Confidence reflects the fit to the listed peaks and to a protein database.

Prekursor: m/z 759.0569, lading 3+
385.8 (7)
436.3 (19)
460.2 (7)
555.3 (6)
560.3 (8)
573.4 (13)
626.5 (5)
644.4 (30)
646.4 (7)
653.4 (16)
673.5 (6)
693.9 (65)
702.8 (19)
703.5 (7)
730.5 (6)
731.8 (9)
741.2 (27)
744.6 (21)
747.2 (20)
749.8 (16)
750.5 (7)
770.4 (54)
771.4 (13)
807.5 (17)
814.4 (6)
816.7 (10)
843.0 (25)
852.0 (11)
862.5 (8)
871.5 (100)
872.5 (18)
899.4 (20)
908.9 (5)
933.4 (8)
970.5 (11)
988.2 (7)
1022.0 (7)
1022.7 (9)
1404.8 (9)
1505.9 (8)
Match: LTSSAIADPYANTVTPIADGAAR [90%]
Formula: C98H159N27O35
Precursor mass error: -0.1 ppm
Explained intensity: 82%
Cleavages seen: 8 of 22
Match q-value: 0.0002
Observed mass: 2274.149 Da
Order not shown by the fragments: L1-A5, D8-T13, A18-R23
Fragment annotation:
385.8 (7) y8++
436.3 (19) y9++
460.2 (7) b5
555.3 (6) b6-H2O
560.3 (8) y6
573.4 (13) b6
626.5 (5) b7-H2O
644.4 (30) b7
646.4 (7) ?
653.4 (16) b13++
673.5 (6) y7
693.9 (65) b14-H2O++
702.8 (19) b14++
703.5 (7) ?
730.5 (6) ?
731.8 (9) ?
741.2 (27) ?
744.6 (21) b15-H2O++
747.2 (20) ?
749.8 (16) y15-H2O++
750.5 (7) ?
770.4 (54) y8
771.4 (13) y8 M+1
807.5 (17) y16-H2O++
814.4 (6) ?
816.7 (10) y16++
843.0 (25) y17-H2O++
852.0 (11) y17++
862.5 (8) ?
871.5 (100) y9
872.5 (18) y9 M+1
899.4 (20) y18-H2O++
908.9 (5) y18++
933.4 (8) ?
970.5 (11) y10
988.2 (7) ?
1022.0 (7) y21-H2O++
1022.7 (9) ?
1404.8 (9) b14
1505.9 (8) b15

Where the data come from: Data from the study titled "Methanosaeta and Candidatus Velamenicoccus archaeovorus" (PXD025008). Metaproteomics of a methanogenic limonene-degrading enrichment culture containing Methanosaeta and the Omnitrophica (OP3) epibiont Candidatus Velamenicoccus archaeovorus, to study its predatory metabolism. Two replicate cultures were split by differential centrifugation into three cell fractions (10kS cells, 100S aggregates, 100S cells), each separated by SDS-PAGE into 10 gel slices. Differential ultracentrifugation (10 000 S and 100 S), protein extraction, SDS-PAGE with 10 slices per lane, in-gel trypsin digestion, C18 ZipTip cleanup, Easy-nLC II nano-HPLC with LTQ Orbitrap Velos MS/MS. Sample conditions: run type: fraction series; organism: Methanosaeta and Candidatus Velamenicoccus archaeovorus (enrichment culture); material: cells; medium: methanogenic medium with limonene as carbon source; extract: 10 000 S pellet (10kS cells); fraction: gel slice 01. Peptides were generated by digestion with trypsin. Instrument: LTQ Orbitrap Velos; fragmentation: CID. Low-resolution MS/MS; allow 0.5 m/z on fragment masses.